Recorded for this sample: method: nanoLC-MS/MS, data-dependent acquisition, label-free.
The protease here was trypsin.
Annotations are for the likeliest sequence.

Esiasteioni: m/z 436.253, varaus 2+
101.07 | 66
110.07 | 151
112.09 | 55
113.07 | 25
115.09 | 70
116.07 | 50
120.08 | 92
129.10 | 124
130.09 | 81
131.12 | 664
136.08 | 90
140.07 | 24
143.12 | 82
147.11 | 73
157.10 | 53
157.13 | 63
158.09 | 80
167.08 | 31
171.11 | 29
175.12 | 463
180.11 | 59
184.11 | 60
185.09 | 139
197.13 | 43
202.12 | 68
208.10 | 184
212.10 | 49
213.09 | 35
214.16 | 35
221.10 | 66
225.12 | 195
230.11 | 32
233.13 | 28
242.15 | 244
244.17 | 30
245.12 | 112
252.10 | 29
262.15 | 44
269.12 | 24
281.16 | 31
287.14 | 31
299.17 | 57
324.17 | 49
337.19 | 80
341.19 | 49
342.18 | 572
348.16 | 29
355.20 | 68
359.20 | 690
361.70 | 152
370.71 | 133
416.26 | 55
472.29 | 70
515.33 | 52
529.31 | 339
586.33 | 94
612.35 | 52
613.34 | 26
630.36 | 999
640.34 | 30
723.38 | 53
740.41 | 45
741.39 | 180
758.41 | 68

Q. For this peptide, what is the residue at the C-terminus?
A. Arginine, symbol R.

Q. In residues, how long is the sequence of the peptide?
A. Length: 8 residues.

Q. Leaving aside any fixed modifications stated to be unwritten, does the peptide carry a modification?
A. No.

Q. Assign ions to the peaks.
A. y1 +R = 175.12, y2 +S = 262.15, y3 +P = 359.20, y4 +I = 472.29, y5 +G = 529.31, y6 +T = 630.36, y7 +Q = 758.41, b2 +LQ = 242.15, y1-NH3 = 158.09, y2-NH3 = 245.12, y3-H2O = 341.19, y3-NH3 = 342.18, y6-H2O = 612.35, y7-H2O = 740.41, y7-NH3 = 741.39, y7-H2O^2 = 370.71, b2-NH3 = 225.12, a2 = 214.16, internal-GI-CO = 143.12, internal-PS-CO = 157.10, internal-PS-H2O = 167.08, internal-GI = 171.11, internal-PS = 185.09, internal-QT-CO = 202.12, internal-QT-H2O = 212.10, internal-QT = 230.11, internal-QTG-H2O = 269.12, internal-QTG = 287.14, internal-GIPS = 355.20, imm. Q = 101.07, imm. R-NH3 = 112.09

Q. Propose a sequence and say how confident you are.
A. LQTGIPSR
Estimated confidence: high

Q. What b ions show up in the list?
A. b2.

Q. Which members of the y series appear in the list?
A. y1, y2, y3, y4, y5, y6 and y7.

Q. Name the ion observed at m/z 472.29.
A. The signal at m/z 472.29 corresponds to y4, namely the last 4 residues (IPSR), charge 1+.